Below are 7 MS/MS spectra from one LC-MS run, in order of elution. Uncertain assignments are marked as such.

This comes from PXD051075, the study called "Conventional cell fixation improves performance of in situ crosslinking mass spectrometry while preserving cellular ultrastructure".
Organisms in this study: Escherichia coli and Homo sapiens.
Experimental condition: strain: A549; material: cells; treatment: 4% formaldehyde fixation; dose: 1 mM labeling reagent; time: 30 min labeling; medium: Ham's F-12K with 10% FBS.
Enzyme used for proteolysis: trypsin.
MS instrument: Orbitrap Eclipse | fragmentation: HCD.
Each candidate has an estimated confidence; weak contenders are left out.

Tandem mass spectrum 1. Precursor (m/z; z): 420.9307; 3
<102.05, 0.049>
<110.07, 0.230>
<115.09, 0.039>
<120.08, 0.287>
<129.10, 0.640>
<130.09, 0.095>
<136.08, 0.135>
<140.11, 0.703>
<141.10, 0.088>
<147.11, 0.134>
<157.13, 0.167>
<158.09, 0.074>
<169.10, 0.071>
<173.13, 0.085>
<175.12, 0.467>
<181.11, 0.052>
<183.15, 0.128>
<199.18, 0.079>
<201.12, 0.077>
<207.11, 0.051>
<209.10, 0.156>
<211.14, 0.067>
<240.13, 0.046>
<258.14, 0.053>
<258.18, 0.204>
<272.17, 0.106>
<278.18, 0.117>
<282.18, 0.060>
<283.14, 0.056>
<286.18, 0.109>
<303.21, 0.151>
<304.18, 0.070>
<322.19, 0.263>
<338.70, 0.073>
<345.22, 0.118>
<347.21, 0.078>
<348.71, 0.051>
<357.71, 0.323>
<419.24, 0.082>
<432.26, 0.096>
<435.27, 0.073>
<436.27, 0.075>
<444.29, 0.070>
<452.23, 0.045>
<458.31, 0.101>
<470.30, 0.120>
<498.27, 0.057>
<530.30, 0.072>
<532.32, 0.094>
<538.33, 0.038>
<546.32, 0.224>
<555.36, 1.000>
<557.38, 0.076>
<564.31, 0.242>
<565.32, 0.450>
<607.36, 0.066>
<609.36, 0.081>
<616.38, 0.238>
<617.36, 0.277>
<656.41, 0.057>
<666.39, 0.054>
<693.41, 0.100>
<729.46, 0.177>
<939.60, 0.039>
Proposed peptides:
1. HAIPIIK[Propionyl]EKR (90%)
Error: -0.9 ppm; Explained intensity: 25%; Bond coverage: 8 of 9; Protein match: ATP-dependent RNA helicase DDX3X (DDX3X, O00571); Protein's organism: Homo sapiens; Measured neutral mass: 1259.770 Da
Fragment annotation:
102.05: immonium E
110.07: immonium H
158.09: y1-NH3
175.12: y1
181.11: a2
209.10: b2
282.18: internal-AIP
303.21: y2
304.18: b3-H2O
322.19: b3
419.24: b4
432.26: y3
470.30: y7++
532.32: b5
616.38: y4
729.46: y5
939.60: y7

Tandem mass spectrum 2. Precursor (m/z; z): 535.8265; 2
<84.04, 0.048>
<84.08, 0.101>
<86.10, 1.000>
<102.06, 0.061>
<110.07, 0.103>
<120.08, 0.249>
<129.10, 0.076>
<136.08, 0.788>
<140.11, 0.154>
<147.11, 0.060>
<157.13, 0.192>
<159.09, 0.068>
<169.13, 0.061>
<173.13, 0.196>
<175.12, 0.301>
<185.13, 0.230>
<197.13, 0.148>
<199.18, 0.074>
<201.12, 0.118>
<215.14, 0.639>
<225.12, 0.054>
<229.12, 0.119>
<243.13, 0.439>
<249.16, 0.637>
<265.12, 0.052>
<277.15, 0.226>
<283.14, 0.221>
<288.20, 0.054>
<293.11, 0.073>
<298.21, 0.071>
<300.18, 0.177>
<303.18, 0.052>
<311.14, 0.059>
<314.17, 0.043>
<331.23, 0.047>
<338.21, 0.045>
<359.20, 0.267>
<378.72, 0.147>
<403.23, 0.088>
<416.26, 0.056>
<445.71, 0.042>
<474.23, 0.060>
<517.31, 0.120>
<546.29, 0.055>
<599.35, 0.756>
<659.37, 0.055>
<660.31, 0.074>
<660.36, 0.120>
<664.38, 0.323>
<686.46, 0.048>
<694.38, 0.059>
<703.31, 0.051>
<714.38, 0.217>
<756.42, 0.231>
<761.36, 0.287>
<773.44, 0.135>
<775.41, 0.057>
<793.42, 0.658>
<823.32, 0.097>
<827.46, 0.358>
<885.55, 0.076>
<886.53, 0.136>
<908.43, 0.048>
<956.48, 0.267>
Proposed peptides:
1. IALLEEAK[Propionyl]K (70%)
2. something else (30%)
Measured neutral mass: 1069.638 Da
Fragment annotation:
84.04: immonium E-H2O
84.08: immonium K-NH3
86.10: immonium L/I
102.06: immonium E
129.10: y1-H2O
147.11: y1
157.13: a2
185.13: b2
298.21: b3
331.23: y2
660.36: y5
773.44: y6
886.53: y7

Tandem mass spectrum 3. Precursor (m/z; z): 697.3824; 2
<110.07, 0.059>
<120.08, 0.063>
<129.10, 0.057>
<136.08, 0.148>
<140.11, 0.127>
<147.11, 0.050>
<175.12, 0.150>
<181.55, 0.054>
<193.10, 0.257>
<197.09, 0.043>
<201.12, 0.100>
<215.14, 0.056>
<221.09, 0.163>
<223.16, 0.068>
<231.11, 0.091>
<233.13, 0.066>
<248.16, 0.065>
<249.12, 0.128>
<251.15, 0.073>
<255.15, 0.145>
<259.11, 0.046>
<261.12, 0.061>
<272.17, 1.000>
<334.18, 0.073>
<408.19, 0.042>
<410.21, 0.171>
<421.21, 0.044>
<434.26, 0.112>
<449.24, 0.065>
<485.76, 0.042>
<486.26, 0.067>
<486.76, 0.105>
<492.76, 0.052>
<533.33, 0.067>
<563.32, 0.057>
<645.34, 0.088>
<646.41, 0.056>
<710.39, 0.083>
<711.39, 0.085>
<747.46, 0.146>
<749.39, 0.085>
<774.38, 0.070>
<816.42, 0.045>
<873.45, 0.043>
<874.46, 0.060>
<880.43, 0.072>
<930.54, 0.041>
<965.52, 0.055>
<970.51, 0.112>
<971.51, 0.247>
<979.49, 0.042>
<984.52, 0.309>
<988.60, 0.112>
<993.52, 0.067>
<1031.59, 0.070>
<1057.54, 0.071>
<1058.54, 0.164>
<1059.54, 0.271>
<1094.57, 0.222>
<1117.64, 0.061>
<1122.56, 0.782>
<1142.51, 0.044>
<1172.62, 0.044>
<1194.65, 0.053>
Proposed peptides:
1. EFEGK[Propionyl]TLVSVTK (40%)
2. something else (60%)
Measured neutral mass: 1392.750 Da
Fragment annotation:
120.08: immonium F
129.10: y1-H2O
147.11: y1
248.16: y2
249.12: a2
259.11: b2-H2O
434.26: y4
533.33: y5
646.41: y6
747.46: y7
988.60: y9
1117.64: y10

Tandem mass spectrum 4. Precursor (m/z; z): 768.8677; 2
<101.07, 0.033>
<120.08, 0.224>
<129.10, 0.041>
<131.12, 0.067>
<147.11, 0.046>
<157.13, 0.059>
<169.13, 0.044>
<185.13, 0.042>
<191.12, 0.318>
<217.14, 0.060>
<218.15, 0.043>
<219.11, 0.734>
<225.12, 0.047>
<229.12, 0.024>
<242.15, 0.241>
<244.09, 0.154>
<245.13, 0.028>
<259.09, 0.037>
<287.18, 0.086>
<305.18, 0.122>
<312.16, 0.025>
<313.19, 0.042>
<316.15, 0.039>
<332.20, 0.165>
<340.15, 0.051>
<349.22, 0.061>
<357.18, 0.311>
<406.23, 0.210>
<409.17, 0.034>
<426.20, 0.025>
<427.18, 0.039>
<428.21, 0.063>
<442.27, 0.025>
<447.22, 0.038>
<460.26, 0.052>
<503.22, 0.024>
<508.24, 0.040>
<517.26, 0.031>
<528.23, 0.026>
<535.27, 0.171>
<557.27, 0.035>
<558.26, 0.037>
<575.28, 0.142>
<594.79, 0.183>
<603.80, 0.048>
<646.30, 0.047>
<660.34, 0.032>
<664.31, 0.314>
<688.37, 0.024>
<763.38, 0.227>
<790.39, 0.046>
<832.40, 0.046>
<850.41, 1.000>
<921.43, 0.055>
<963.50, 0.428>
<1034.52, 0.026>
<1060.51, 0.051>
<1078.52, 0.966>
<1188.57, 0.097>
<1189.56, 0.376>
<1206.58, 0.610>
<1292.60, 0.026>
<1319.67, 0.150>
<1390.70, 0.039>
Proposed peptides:
1. LMEEIMSEK[Propionyl]ENK (30%)
2. something else (70%)
Measured neutral mass: 1535.721 Da
Fragment annotation:
129.10: y1-H2O
147.11: y1
217.14: a2
245.13: b2
503.22: b4
790.39: y6
921.43: y7
1034.52: y8
1292.60: y10

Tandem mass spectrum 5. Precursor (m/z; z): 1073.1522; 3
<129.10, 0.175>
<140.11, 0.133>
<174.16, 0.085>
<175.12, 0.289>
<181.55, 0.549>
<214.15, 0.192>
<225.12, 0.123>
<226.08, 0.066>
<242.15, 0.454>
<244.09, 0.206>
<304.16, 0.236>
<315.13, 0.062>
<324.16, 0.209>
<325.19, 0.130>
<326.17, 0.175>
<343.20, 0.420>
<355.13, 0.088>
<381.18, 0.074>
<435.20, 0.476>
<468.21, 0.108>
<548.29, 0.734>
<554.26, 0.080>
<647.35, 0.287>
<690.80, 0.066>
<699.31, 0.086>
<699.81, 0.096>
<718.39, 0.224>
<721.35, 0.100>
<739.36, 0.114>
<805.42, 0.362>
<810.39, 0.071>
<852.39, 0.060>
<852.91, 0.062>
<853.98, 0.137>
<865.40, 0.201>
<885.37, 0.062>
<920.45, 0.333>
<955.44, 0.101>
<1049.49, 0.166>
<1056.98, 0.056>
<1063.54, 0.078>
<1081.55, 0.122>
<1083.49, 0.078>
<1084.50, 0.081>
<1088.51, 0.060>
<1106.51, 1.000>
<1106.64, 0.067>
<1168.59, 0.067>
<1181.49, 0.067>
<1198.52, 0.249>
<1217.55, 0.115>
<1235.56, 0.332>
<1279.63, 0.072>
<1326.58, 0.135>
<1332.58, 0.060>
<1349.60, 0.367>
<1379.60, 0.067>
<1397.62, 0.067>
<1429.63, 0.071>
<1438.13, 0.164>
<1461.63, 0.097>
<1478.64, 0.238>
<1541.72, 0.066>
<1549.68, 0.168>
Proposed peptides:
1. QLTPPEGSSK[Propionyl]SEQDQAENEGEDSAVLMER (90%)
Error: -0.5 ppm; Explained intensity: 73%; Bond coverage: 19 of 28; Measured neutral mass: 3216.435 Da
Fragment annotation:
175.12: y1
214.15: a2
225.12: b2-NH3
242.15: b2
244.09: internal-QD
304.16: y2
315.13: internal-DQA
324.16: internal-PPE
325.19: b3-H2O
326.17: b3-NH3
343.20: b3
381.18: internal-PPEG
435.20: y3
468.21: internal-PPEGS
548.29: y4
647.35: y5
718.39: y6
805.42: y7
810.39: b8
920.45: y8
1049.49: y9
1063.54: b10-H2O
1081.55: b10
1088.51: y10-H2O
1106.51: y10
1168.59: b11
1217.55: y11-H2O
1235.56: y11
1326.58: b25-H2O++
1332.58: y12-NH3
1349.60: y12
1429.63: y26-NH3++
1438.13: y26++
1461.63: y13-NH3
1478.64: y13
1549.68: y14

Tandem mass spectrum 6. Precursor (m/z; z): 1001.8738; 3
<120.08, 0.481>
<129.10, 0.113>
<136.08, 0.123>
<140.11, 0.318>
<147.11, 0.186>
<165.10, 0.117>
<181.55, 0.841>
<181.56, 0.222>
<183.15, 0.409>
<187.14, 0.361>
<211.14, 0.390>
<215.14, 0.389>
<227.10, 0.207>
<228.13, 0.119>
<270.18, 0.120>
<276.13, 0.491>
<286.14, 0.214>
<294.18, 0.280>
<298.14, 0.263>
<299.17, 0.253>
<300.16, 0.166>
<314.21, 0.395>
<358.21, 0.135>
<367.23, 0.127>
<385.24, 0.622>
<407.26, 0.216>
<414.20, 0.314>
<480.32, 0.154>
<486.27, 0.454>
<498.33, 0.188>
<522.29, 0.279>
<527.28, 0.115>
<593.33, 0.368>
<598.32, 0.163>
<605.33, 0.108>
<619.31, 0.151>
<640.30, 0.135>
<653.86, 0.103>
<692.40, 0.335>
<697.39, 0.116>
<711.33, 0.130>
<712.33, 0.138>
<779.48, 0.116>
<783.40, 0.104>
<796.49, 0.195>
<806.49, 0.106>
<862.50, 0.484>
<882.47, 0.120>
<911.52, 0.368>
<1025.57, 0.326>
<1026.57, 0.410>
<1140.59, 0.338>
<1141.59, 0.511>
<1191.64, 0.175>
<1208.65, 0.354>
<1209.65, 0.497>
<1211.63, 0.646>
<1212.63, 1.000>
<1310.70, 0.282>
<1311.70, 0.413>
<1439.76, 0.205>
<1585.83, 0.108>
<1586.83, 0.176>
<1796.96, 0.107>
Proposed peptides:
1. TIVAINK[Propionyl]DPEAPIFQVADYGIVADLFK (90%)
Error: -0.3 ppm; Explained intensity: 72%; Bond coverage: 19 of 26; Protein match: Electron transfer flavoprotein subunit alpha, mitochondrial (ETFA, P13804); Protein's organism: Homo sapiens; Measured neutral mass: 3002.600 Da
Fragment annotation:
120.08: immonium F
129.10: y1-H2O
136.08: immonium Y
147.11: y1
183.15: internal-PI-CO
187.14: a2
211.14: internal-PI
215.14: b2
227.10: internal-PE
228.13: internal-IN
270.18: internal-GIV
276.13: internal-FQ
286.14: internal-VAD
294.18: y2
298.14: internal-PEA
299.17: internal-NK[Propionyl]
300.16: internal-K[Propionyl]D
314.21: b3
358.21: internal-PIF
367.23: b4-H2O
385.24: b4
407.26: y3
414.20: internal-NK[Propionyl]D
480.32: b5-H2O
486.27: internal-PIFQ
498.33: b5
522.29: y4
527.28: internal-INK[Propionyl]D
593.33: y5
692.40: y6
796.49: b7
862.50: y8
911.52: b8
1025.57: y9
1026.57: y9 isotope
1140.59: y10
1208.65: b11
1209.65: b11 isotope
1211.63: y11
1310.70: y12
1311.70: y12 isotope
1585.83: y14
1586.83: y14 isotope

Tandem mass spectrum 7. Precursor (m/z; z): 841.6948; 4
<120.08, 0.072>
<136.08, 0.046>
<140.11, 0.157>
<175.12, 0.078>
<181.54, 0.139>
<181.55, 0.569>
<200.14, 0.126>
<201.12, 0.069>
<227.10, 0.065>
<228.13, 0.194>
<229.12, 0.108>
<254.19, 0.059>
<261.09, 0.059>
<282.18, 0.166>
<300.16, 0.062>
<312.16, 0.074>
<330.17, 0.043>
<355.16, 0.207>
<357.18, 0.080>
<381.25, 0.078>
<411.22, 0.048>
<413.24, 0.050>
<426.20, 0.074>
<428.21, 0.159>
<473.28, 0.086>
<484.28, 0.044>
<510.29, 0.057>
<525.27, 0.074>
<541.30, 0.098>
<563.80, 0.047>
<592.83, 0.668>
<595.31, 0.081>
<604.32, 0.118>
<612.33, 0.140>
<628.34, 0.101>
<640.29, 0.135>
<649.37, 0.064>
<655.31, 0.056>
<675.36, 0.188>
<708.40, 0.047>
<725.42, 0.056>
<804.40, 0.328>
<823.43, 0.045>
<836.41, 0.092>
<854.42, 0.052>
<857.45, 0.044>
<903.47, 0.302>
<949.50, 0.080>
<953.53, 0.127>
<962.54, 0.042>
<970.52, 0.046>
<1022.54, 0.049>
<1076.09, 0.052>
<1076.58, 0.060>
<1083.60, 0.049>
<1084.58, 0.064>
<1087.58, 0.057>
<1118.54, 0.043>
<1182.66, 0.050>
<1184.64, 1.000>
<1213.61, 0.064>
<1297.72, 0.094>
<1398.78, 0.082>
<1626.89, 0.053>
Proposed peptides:
1. NLEALALDLMEPEQAVDLTLPK[Propionyl]VEAMNK[Propionyl]R (90%)
Error: +1.0 ppm; Explained intensity: 75%; Bond coverage: 20 of 28; Protein match: X-ray repair cross-complementing protein 6 (XRCC6, P12956); Protein's organism: Homo sapiens; Measured neutral mass: 3362.750 Da
Fragment annotation:
175.12: y1
200.14: a2
201.12: internal-LD-CO
227.10: internal-EP
228.13: b2
229.12: internal-LD
254.19: internal-PK[Propionyl]-CO
261.09: internal-ME
282.18: internal-PK[Propionyl]
300.16: internal-ALD
312.16: internal-DLT-H2O
330.17: internal-DLT
355.16: internal-PEQ
357.18: b3
381.25: internal-PK[Propionyl]V
413.24: internal-K[Propionyl]VE
426.20: internal-PEQA
428.21: b4
473.28: y3
484.28: internal-K[Propionyl]VEA
510.29: internal-PK[Propionyl]VE
525.27: internal-PEQAV
541.30: b5
592.83: y9++
595.31: b6-NH3
604.32: y4
612.33: b6
640.29: internal-PEQAVD
649.37: y10++
675.36: y5
708.40: b7-NH3
725.42: b7
804.40: y6
903.47: y7
953.53: b9
1084.58: b10
1087.58: y8
1184.64: y9
1213.61: b11
1297.72: y10
1398.78: y11
1626.89: y13